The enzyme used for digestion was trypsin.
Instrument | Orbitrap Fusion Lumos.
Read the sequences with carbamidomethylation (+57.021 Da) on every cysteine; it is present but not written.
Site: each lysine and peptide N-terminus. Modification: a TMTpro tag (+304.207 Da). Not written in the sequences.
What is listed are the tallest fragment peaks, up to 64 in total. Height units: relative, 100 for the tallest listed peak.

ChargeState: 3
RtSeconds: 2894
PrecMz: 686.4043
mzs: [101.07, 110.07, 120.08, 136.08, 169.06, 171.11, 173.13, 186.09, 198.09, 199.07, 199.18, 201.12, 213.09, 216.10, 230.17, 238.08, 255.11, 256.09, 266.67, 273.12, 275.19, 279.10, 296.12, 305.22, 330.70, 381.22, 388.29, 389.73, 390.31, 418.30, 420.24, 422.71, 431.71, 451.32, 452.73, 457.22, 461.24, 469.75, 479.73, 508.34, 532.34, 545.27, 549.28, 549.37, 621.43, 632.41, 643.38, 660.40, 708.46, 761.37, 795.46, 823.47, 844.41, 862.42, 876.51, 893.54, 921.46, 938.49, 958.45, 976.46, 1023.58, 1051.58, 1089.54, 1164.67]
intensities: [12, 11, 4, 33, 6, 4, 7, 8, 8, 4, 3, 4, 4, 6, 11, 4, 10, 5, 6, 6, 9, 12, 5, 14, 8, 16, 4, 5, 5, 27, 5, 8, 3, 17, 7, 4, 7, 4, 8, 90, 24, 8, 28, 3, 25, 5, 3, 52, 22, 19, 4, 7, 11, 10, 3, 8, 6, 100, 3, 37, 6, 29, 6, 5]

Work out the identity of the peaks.
101.07  immonium Q
136.08  immonium Y
171.11  int LG
173.13  int SI-CO
186.09  int GQ
198.09  int QS-H2O
201.12  int SI
216.10  int QS
255.11  int GQS-H2O
273.12  int GQS
279.10  int YD
305.22  whole tag
390.31  a1+
418.30  b1+
451.32  y1+
508.34  y2+
532.34  b2+
621.43  y3+
632.41  a3+
643.38  b3-NH3+
660.40  b3+
708.46  y4+
823.47  b4+
876.51  y6-NH3+
893.54  y6+
921.46  b5-NH3+
938.49  b5+
1023.58  a6+
1051.58  b6+
1164.67  b7+

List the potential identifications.
LNQYDLLGQSIGK
Estimated probability: 99%

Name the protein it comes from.
Gamma-aminobutyric acid receptor subunit alpha-2 (Gabra2, P26048), residues 215 to 227; number of other genes with the same peptide: 1.